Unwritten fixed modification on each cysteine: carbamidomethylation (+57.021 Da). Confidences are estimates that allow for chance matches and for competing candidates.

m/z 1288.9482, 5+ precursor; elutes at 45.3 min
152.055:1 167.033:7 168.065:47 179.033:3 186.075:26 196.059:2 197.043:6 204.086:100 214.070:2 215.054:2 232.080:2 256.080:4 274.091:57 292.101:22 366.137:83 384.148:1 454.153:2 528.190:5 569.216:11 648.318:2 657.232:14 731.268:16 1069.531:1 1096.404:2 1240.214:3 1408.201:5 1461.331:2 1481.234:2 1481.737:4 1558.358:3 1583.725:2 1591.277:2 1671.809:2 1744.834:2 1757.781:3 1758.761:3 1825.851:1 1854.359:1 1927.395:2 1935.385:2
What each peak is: none made
Peptide call: unknown
Precursor neutral mass: 6439.705 Da

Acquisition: Protease: trypsin. The technique used to fragment the peptides was HCD.